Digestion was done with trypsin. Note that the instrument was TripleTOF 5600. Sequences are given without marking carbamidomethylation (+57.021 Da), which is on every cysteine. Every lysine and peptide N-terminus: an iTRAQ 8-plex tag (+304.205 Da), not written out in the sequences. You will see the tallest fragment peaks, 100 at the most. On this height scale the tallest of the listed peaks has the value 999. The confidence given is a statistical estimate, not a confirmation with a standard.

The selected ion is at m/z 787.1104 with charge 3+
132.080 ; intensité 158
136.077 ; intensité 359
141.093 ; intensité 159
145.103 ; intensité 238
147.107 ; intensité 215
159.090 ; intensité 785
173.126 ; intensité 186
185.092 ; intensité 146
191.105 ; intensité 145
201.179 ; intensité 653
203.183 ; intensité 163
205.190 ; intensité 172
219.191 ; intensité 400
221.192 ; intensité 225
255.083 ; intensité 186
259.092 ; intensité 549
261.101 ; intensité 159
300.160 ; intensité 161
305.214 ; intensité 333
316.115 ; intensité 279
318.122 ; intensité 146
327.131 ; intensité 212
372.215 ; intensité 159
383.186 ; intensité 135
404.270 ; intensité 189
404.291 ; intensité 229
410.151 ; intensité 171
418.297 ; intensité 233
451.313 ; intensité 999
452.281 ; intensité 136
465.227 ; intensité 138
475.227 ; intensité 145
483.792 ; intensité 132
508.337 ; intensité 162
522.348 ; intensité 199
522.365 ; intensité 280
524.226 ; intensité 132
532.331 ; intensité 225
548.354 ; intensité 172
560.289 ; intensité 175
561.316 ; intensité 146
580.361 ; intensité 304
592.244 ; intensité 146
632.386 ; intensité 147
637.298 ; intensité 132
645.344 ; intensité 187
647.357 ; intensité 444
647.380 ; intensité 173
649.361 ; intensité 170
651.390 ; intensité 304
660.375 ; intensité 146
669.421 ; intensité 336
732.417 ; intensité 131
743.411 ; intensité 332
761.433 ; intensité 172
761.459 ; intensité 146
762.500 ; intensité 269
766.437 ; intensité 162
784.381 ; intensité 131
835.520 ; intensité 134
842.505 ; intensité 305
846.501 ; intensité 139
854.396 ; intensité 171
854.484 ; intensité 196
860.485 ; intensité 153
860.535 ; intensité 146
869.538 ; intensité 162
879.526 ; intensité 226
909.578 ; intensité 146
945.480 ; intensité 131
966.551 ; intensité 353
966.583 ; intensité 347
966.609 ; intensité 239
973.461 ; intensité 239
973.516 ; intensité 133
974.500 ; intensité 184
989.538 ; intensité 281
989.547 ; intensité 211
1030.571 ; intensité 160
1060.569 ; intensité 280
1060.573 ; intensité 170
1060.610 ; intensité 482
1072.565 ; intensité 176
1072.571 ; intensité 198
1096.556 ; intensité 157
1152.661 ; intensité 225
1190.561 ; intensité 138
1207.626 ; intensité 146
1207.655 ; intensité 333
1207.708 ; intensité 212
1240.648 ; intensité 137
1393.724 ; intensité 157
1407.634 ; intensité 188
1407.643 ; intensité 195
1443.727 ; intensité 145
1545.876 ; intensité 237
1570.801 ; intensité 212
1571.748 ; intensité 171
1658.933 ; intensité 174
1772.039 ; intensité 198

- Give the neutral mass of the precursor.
  Mass (neutral) 2358.309 Da, computed as (m/z − 1.00728) × 3.

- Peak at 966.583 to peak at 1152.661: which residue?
  That is a gap of 186.078, so it matches tryptophan (W) (residue mass 186.079).

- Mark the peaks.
  159.090: immonium W, 451.313: y1, 483.792: y6 2+, 522.348: y2, 561.316: b3, 669.421: y3, 761.433: b5, 842.505: b6-H2O, 869.538: y5, 966.583: y6, 989.547: b7, 1060.573: b8, 1152.661: y7, 1207.655: b9, 1393.724: b10

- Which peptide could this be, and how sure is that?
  {"AANVTVEAFWPSLFAK": "very high"}

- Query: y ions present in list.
  y1, y2, y3, y5, y6 and y7.